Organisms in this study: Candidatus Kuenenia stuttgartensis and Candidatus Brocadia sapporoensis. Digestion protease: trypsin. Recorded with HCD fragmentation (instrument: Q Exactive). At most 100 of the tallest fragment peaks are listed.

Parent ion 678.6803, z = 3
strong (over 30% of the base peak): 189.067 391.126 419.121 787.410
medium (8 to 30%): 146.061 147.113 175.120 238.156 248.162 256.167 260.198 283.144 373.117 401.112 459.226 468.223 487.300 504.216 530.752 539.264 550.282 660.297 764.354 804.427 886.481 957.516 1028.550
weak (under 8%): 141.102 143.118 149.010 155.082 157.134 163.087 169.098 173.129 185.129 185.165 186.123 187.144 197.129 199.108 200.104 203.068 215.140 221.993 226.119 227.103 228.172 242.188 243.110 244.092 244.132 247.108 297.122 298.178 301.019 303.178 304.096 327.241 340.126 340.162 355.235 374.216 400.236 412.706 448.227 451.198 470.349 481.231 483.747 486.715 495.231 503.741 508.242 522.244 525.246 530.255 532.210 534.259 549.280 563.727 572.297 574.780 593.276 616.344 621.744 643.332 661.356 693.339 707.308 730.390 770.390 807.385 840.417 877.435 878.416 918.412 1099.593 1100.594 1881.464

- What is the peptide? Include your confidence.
  DSHKGPANQAAAVGNELAQR
Confidence: very high, 99%

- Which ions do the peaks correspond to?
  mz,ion
175.120,y1 +R
303.178,y2 +Q
374.216,y3 +A
487.300,y4 +L
616.344,y5 +E
730.390,y6 +N
787.410,y7 +G
886.481,y8 +V
957.516,y9 +A
1028.550,y10 +A
1099.593,y11 +A
203.068,b2 +DS
340.126,b3 +H
468.223,b4 +K
525.246,b5 +G
693.339,b7 +PA
807.385,b8 +N
503.741,b10^2 +QA
539.264,b11^2 +A
574.780,b12^2 +A
770.390,y7-17
451.198,b4-17
918.412,b9-17
495.231,b10-17^2
530.255,b11-18^2
530.752,b11-17^2
226.119,internal-GPA
283.144,internal-PAN
340.162,internal-GPAN
1100.594,y11 iso1

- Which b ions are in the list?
  b2, b3, b4, b5, b7, b8, b10, b11 and b12.

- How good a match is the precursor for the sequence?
  Calculated m/z: 678.6752; error: +7.5 ppm.

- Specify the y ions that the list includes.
  y1, y2, y3, y4, y5, y6, y7, y8, y9, y10 and y11.

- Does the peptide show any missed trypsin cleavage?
  n = 1; after K4.